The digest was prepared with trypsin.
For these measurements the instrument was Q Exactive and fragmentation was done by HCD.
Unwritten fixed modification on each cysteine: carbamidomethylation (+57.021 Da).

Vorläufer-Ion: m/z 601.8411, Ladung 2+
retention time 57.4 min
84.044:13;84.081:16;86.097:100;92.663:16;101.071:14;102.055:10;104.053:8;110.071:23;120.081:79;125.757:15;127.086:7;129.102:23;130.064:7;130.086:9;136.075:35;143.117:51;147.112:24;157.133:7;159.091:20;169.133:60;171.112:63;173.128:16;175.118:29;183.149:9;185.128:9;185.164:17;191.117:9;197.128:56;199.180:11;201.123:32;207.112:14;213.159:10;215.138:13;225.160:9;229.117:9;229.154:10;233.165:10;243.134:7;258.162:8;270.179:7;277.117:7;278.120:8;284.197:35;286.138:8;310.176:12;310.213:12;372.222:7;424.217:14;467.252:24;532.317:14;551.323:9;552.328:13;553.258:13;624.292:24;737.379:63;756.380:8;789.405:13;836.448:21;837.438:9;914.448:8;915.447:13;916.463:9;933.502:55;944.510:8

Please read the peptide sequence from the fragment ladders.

Precursor record: m/z 601.8411 | charge 2+ | neutral mass 1201.668 Da.

y ladder as read from the C-terminus, with water plus a proton (19.018) as the base:
y1 147.112: +128.094 = K
y2 310.176: +163.064 = Y
y3 424.217: +114.041 = N
y4 553.258: +129.041 = E
y5 624.292: +71.034 = A
y6 737.379: +113.087 = L/I
y7 836.448: +99.069 = V
y8 933.502: +97.054 = P
From the last y ion to the whole peptide (MH+): 269.17 = a gap that may be L/I + R (this step gives no order)

From a start of one proton (1.007), the b ions read from the N-terminal end:
b2 171.112: +170.105 = a gap that may be A + V, or G + L/I (this step gives no order)
b3 270.179: +99.067 = V

From these steps alone: [gap 170.105]VPVLAENYK. Mass does not tell L from I, so L stands for either.

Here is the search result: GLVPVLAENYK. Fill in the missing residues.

GL weighs 170.106, for the gap of 170.105.
Its calculated mass is 1201.671 Da, and the precursor gives 1201.668.

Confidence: 0.99
Interpreted peaks: [(86.097, "imm(L/I)"), (171.112, "b2"), (737.379, "y6"), (169.133, "internal VP-28"), (197.128, "internal VP"), (933.502, "y8"), (143.117, "a2"), (136.075, "imm(Y)"), (284.197, "internal VLA"), (467.252, "y8^2+"), (147.112, "y1"), (624.292, "y5"), (129.102, "y1-18"), (836.448, "y7"), (185.164, "internal LV-28"), (84.081, "imm(K-17)"), (424.217, "y3"), (84.044, "imm(E-18)"), (553.258, "y4"), (310.213, "internal LVP"), (310.176, "y2"), (102.055, "imm(E)"), (213.159, "internal LV"), (130.086, "y1-17"), (916.463, "y8-17"), (185.128, "internal LA"), (270.179, "b3"), (157.133, "internal LA-28")]